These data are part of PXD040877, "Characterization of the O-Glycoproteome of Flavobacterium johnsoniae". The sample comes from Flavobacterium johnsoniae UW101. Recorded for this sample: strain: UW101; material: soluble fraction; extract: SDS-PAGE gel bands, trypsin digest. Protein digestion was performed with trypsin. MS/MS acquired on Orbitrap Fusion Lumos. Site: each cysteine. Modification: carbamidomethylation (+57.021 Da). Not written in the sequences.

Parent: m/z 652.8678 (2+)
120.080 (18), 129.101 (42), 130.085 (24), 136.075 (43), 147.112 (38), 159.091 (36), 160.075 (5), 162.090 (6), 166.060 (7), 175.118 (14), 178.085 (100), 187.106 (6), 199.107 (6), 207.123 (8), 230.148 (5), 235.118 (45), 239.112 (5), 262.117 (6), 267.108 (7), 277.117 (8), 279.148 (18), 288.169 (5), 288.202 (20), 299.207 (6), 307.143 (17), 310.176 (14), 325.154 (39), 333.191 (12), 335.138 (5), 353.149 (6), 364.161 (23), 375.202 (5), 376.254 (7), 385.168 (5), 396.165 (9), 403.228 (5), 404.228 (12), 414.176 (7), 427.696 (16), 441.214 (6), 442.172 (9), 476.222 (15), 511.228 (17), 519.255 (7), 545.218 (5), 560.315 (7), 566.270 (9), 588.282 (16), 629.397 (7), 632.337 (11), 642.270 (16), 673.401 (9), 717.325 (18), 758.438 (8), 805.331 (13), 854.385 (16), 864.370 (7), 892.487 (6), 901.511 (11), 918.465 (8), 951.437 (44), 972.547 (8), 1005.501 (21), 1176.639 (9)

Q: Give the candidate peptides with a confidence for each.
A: KGLNFILDAWK
Match probability: 99%

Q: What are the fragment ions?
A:
imm F: 120.080
y1-H2O: 129.101
y1-NH3: 130.085
y1: 147.112
imm W: 159.091
b3: 299.207
y2: 333.191
int LNF: 375.202
y3: 404.228
y4: 519.255
b5: 560.315
y5: 632.337
b6: 673.401
y7: 892.487
b8: 901.511
b9: 972.547
y10: 1176.639